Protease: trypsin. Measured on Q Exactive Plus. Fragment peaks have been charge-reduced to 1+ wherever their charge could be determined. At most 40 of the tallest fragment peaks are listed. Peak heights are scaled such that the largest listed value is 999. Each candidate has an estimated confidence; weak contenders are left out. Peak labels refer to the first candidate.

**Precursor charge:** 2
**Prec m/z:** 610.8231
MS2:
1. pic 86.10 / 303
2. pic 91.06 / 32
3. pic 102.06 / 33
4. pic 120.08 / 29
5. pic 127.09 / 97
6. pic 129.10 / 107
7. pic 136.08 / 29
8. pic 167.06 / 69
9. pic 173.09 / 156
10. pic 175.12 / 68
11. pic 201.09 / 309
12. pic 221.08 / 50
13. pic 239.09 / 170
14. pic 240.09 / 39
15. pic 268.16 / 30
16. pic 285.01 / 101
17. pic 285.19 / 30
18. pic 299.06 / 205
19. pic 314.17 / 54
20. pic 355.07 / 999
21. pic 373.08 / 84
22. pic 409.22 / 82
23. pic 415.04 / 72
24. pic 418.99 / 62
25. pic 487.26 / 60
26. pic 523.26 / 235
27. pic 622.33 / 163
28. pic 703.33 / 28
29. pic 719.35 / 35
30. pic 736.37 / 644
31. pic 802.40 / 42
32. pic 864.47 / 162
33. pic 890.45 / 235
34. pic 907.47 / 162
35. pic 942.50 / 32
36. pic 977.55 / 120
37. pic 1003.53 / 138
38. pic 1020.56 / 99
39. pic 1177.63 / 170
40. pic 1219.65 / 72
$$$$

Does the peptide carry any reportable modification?
Yes. To be listed: carbamylation on K4.

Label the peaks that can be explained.
m/z 175.12: y(1)+
m/z 409.22: y(3)+
m/z 523.26: y(4)+
m/z 622.33: y(5)+
m/z 736.37: y(6)+
m/z 907.47: y(7)+
m/z 1020.56: y(8)+
m/z 201.09: b(2)+
m/z 314.17: b(3)+
m/z 719.35: y(6)-NH3+
m/z 890.45: y(7)-NH3+
m/z 1003.53: y(8)-NH3+
m/z 173.09: a(2)+
m/z 285.19: internal IK(+43.01)
m/z 86.10: Imm-L/I
m/z 102.06: Imm-E
m/z 120.08: Imm-F

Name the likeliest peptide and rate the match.
AEIK(+43.01)NVNSFR - strong, 90%

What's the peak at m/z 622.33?
At m/z 622.33: y(5)+, corresponding to the last 5 residues (VNSFR), charge 1+.

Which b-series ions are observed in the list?
b2 and b3.